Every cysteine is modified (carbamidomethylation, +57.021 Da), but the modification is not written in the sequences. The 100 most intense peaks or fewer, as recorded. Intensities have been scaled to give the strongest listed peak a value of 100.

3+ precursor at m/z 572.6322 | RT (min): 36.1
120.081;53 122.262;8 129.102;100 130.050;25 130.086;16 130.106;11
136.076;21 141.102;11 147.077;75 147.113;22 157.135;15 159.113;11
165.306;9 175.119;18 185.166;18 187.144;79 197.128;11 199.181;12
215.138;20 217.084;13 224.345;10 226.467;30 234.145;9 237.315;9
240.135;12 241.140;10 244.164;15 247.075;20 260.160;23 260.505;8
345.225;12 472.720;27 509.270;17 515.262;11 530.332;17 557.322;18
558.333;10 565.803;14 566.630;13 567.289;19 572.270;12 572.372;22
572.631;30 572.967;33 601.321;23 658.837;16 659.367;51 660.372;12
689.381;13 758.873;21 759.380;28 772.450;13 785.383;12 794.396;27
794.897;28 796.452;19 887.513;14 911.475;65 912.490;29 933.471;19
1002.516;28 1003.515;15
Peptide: KAAEDAKDDIEELLR (very strong, 99%)
Calculated monoisotopic mass: 1714.8737 Da
Error: +0.6 ppm
Intensity explained: 31%
Cleavages seen: 10 of 14
Measured neutral mass: 1714.875 Da
Order not fixed by the main ion series: A3-E4, E12-L14
Labelled peaks:
ion	m/z
y1	175.119
b9 2+	472.720
y4	530.332
y9 2+	565.803
parent-H2O 3+	566.630
parent 3+	572.631
parent 3+ isotope	572.967
y10 2+	601.321
y11 2+	658.837
y5	659.367
y5 isotope	660.372
y13 2+	758.873
y13 2+ isotope	759.380
y6	772.450
y14-H2O 2+	785.383
y14 2+	794.396
y14 2+ isotope	794.897
y8	1002.516
y8 isotope	1003.515

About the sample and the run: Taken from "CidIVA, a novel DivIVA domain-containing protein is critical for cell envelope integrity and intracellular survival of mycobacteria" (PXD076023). Sample conditions: organism: Mycobacterium smegmatis; material: cell lysate immunoprecipitate; treatment: anti-FLAG pull-down; time: 12 h growth. Proteins were digested with trypsin. Instrument: orbitrap; fragmentation: HCD.